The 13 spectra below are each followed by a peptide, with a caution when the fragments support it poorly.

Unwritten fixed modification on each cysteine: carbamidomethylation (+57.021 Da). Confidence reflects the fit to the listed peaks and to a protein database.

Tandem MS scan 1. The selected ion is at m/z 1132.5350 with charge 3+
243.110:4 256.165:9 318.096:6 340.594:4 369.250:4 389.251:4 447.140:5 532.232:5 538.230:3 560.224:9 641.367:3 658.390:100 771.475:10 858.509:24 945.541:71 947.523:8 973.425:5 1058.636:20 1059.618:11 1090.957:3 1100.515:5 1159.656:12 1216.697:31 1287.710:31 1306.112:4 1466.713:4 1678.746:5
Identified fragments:
y3	389.251
y6	658.390
y7	771.475
y8	858.509
y9	945.541
y10	1058.636
y11	1159.656
y12	1216.697
y13	1287.710
b3	318.096
b4	447.140
b5	560.224
y6-NH3	641.367
y28-NH3++	1466.713
int GGQ	243.110
Putative peptide: SDDELLDDFFHEQSSTGGQAGTLSSIPTALTR (0.90)

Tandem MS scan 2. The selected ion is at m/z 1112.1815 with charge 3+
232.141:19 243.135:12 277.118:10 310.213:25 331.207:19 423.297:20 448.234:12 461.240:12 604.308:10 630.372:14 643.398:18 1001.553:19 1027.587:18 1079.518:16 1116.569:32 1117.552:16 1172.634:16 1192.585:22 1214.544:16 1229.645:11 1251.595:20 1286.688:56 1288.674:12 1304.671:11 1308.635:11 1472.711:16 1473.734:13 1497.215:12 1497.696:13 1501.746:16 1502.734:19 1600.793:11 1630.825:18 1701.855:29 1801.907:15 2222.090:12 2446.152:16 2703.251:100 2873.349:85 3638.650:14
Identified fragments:
y2	232.141
y3	331.207
y5	630.372
y8	1001.553
y9	1116.569
y10	1229.645
y11	1286.688
y13	1472.711
y15	1600.793
y24++	1251.595
y25++	1308.635
y26	2703.251
y28	2873.349
y23-NH3++	1214.544
int EL	243.135
int FE	277.118
Putative peptide: GGAFEGISNGPFGHGYGEGAGEGIDELEWIVGR (0.90)

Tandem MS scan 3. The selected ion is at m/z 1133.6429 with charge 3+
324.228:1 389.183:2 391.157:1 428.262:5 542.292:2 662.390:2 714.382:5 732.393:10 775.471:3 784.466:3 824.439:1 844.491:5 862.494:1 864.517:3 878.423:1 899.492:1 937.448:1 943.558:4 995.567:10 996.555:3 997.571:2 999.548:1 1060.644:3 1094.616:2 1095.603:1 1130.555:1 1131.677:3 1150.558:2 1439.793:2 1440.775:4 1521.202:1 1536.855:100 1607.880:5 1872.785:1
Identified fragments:
y4	428.262
y10	995.567
y11	1094.616
y14	1439.793
y15	1536.855
y16	1607.880
b7	732.393
b10	999.548
b4-H2O	391.157
b7-H2O	714.382
int PLI	324.228
Putative peptide: YSSAPLIPVAPSPILSVVAPPTFVPQTAAVPGVR (0.60)

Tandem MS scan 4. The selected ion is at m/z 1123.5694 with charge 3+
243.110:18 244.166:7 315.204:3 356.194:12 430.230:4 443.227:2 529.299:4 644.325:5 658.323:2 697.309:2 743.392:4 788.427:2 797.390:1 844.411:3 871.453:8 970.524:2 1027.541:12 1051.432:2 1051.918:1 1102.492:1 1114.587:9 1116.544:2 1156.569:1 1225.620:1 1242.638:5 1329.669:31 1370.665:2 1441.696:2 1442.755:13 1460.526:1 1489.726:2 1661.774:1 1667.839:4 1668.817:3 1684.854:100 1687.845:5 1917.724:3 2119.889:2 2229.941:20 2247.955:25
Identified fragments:
y13	1442.755
b8	970.524
b11	1329.669
precursor++	1684.854
Putative peptide: [Gln->pyro-Glu]-QNLYLRAQTEEEIFAHLGLEFIPPSERNA (0.60)

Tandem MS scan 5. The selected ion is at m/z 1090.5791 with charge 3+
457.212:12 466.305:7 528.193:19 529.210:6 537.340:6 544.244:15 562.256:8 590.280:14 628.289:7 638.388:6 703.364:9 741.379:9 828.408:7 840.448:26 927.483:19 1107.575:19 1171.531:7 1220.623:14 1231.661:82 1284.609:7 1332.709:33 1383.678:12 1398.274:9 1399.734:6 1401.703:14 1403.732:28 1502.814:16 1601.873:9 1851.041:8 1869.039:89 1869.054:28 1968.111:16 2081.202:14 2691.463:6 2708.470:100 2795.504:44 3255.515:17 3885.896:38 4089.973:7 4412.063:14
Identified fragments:
y10	1231.661
y11	1332.709
y12	1403.732
y13	1502.814
y14	1601.873
y17	1869.039
y18	1968.111
y19	2081.202
y25	2708.470
y26	2795.504
y26++	1398.274
b5	562.256
b13	1401.703
y17-H2O	1851.041
y25-NH3	2691.463
b4-H2O	457.212
b5-H2O	544.244
b11-H2O	1171.531
b12-H2O	1284.609
b13-H2O	1383.678
int PGLVV	466.305
int PGLVVA	537.340
Putative peptide: EMTISPDSTQVLVPGLVVATPYNVHVYALR (0.90)

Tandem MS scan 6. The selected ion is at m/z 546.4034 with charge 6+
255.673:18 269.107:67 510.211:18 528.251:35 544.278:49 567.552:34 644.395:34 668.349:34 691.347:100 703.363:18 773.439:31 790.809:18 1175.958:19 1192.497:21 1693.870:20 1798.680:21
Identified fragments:
y4	544.278
y5	691.347
b2	269.107
b14+++	567.552
Putative peptide: MHSEDSPDHHDHQFFFLDNM[Oxidation]VFSYFK (0.55)

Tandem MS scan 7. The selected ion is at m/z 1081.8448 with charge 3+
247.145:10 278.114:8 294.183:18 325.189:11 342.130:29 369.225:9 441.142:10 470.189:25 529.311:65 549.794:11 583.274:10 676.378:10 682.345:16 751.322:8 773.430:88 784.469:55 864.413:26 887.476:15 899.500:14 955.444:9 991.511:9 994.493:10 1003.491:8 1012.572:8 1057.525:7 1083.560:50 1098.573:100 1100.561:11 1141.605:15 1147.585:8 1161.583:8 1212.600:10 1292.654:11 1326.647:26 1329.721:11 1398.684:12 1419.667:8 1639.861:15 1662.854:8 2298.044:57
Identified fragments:
y5	529.311
y6	676.378
y7	773.430
y8	887.476
y10	1098.573
y10++	549.794
y11	1212.600
y12	1326.647
b7	751.322
b8	864.413
int PDE	342.130
int PDEQ	470.189
int PDEQI	583.274
int PDEQIV	682.345
Putative peptide: [Gln->pyro-Glu]-QGIPDEQIVVM[Oxidation]MYDDIANNPNNPFPGSIR (0.50); else [Gln->pyro-Glu]-QGIPDEQIVVMM[Oxidation]YDDIANNPNNPFPGSIR (0.40)

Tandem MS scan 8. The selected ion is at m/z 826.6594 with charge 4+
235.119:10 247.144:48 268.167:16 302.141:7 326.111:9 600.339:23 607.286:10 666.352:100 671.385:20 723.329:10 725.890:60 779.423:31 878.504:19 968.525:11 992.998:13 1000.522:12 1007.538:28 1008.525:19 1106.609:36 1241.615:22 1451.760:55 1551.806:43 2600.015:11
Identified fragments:
y6	666.352
y7	779.423
y8	878.504
y9	1007.538
y10	1106.609
Putative peptide: MFQSTAGSGGVQEDALM[Oxidation]AVSTLVEVLGSDFLK (0.30); else M[Oxidation]FQSTAGSGGVQEDALMAVSTLVEVLGSDFLK (0.30)

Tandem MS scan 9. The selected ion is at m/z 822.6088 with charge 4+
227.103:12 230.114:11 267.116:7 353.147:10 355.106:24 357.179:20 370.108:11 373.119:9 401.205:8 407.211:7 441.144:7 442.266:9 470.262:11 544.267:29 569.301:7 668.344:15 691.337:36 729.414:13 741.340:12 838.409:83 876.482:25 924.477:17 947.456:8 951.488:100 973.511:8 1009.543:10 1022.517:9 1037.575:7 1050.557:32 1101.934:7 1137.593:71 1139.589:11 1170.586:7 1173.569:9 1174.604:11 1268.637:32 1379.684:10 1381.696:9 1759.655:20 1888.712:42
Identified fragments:
y3	407.211
y4	544.267
y5	691.337
y6	838.409
y7	951.488
y8	1050.557
y9	1137.593
y9++	569.301
y10	1268.637
y11	1381.696
b2	230.114
b3-NH3	373.119
b17-H2O	1759.655
b18-H2O	1888.712
Putative peptide: QTCASNSGHPTSCCSAAELMSVLFFHTMR (0.90)

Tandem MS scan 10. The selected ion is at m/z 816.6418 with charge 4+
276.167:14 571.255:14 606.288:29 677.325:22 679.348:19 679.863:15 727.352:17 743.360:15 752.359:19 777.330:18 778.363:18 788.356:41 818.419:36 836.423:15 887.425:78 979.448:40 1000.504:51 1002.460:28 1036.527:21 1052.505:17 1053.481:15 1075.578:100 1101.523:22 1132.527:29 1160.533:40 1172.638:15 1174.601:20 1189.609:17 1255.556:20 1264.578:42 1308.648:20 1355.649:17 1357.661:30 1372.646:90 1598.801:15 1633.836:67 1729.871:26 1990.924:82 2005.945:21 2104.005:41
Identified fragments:
y7	777.330
y9	1052.505
y11	1264.578
y18	1990.924
y19	2104.005
y20++	1132.527
b8	788.356
b9	887.425
b10	1000.504
b11	1160.533
Putative peptide: KPGDGFDAVICLGNSFAHLPDFKGDQSDQK (0.90)

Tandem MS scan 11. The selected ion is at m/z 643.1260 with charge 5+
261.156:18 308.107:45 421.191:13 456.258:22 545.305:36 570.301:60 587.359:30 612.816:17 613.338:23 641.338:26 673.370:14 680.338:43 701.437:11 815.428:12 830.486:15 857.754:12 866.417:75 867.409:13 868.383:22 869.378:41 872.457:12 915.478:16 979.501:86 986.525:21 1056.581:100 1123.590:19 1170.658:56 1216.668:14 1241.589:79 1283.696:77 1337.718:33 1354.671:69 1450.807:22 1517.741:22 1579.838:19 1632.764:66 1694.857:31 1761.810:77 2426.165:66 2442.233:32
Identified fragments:
y2	261.156
y5	545.305
y6	673.370
y9	986.525
y10	1123.590
y11++	612.816
y12	1337.718
y13	1450.807
y14	1579.838
y15	1694.857
y21	2442.233
y22+++	857.754
b4	456.258
b5	570.301
b6	641.338
b11	1241.589
b12	1354.671
b13	1517.741
b14	1632.764
b15	1761.810
b21	2426.165
Putative peptide: RIGENAEAERDIYDELLTHAEIQGNINK (0.99)

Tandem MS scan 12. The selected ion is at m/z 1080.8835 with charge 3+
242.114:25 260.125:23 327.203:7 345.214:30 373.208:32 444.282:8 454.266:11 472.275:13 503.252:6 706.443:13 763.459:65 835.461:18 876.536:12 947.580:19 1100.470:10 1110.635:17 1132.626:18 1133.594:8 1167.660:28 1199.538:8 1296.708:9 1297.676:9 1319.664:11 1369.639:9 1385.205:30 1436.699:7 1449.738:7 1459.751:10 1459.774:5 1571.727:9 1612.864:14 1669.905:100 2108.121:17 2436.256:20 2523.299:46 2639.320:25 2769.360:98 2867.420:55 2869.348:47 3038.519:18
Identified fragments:
y4	444.282
y10	1110.635
y11	1167.660
y16	1669.905
y16++	835.461
b14	1571.727
b27++	1449.738
Putative peptide: EYDPIQARQGQDVAPPPNPGPQRTSPTVPK (0.60)

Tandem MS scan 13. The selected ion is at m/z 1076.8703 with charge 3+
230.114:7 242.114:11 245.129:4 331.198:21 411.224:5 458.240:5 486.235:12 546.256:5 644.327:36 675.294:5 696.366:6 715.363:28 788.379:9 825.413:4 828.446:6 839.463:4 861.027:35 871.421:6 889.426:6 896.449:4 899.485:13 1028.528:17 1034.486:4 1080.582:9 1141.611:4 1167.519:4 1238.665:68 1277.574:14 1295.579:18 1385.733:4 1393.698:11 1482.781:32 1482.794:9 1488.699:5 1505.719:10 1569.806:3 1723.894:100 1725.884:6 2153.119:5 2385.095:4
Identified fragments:
y3	331.198
y6	644.327
y7	715.363
y8	828.446
y9	899.485
y10	1028.528
y11	1141.611
y12	1238.665
y13	1385.733
y14	1482.781
y15	1569.806
y17	1723.894
b5	546.256
b6	675.294
b7	788.379
b8	889.426
b10	1167.519
b12	1295.579
b14	1505.719
b8-H2O	871.421
b9-H2O	1034.486
b12-H2O	1277.574
int PGS	242.114
int PF	245.129
int PIEA	411.224
int PGSPF	486.235
Putative peptide: GPYEVELTYDGAPIPGSPFPIEAIAPTDPSK (0.99)

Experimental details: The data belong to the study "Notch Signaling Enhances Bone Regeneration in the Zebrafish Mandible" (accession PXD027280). The analysed material came from Danio rerio. Proteins were subjected to digestion with trypsin. Instrument for these spectra: Q Exactive HF. Fragment peaks have been charge-reduced to 1+ wherever their charge could be determined.